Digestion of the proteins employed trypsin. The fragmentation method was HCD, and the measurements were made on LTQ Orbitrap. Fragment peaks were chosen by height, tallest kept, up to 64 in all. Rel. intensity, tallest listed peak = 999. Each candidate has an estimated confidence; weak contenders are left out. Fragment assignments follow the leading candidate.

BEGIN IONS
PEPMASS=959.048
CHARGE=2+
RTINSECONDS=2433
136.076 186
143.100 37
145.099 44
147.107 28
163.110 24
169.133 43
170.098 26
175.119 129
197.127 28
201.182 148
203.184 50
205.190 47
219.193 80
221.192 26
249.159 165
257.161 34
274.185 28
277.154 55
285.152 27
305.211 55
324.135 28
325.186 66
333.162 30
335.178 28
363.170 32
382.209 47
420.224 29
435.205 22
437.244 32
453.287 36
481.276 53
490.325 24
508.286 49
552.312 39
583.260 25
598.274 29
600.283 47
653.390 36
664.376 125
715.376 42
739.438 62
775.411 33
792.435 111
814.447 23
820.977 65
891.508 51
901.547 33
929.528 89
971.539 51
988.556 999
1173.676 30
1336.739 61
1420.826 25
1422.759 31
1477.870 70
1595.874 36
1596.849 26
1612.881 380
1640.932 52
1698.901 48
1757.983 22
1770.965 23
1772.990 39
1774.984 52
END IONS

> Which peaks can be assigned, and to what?
175.119,y1+ +R
274.185,y2+ +V
437.244,y3+ +Y
508.286,y4+ +A
664.376,y6+ +GV
792.435,y7+ +Q
891.508,y8+ +V
988.556,y9+ +P
1477.870,y11+ +GK[+304.2054]
739.438,y11++
1640.932,y12+ +Y
820.977,y12++
277.154,b2+ +YI
929.528,b5+ +YGK[+304.2054]
257.161,y2-NH3+
420.224,y3-NH3+
775.411,y7-NH3+
971.539,y9-NH3+
249.159,a2+
901.547,a5+
169.133,PV-CO internal
197.127,PV internal
325.186,PVQ internal
382.209,PVQG internal
481.276,PVQGV internal
490.325,GK[+304.2054] internal
552.312,PVQGVA internal
653.390,YGK[+304.2054] internal
136.076,imm Y
305.211,cleaved tag

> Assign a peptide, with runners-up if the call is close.
1) YIYGK[+304.2054]PVQGVAYVR 0.99